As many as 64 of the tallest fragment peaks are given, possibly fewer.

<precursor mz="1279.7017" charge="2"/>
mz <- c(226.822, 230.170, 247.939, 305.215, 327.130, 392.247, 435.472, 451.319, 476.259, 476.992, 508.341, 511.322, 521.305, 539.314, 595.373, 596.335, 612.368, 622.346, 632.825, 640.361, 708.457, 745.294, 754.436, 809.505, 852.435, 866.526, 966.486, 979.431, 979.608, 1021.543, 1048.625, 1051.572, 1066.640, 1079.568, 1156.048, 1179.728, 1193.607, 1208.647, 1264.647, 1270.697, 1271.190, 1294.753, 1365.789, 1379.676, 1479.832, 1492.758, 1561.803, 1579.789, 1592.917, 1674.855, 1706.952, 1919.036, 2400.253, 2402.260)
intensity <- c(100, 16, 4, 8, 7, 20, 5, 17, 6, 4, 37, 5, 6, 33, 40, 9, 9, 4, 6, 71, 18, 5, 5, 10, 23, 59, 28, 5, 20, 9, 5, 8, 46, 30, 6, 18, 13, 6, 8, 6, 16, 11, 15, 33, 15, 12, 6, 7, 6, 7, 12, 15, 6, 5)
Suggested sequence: (+304.21)-SFTPDNINADISLGTLSGK(+304.21)
Certainty: very strong
Error: +0.1 ppm
Share of listed intensity explained: 77%
Backbone bonds with an ion: 17 of 18
Neutral mass: 2557.389 Da
Cleavage: one end was not made by the enzyme
Order not shown by the fragments: P4-D5
Peak annotations:
640.361 b3
866.526 y6
1066.640 y8
595.373 y3
508.341 y2
539.314 b2
1379.676 b10
1079.568 b7
966.486 b6
852.435 b5
979.608 y7
392.247 b1
1179.728 y9
708.457 y4
451.319 y1
1271.190 prec-NH3 2+
1365.789 y11
1919.036 y16
1479.832 y12
1193.607 b8
1706.952 y14
1492.758 b11
1294.753 y10
809.505 y5
612.368 a3
1051.572 a7
1264.647 b9
305.215 cleaved tag
327.130 internal-PDN
1674.855 b13-H2O
1579.789 b12
1270.697 prec-H2O 2+
521.305 b2-H2O
1592.917 y13
1048.625 y8-H2O
511.322 a2
622.346 b3-H2O

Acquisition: Digestion: trypsin. MS instrument: Orbitrap Fusion Lumos.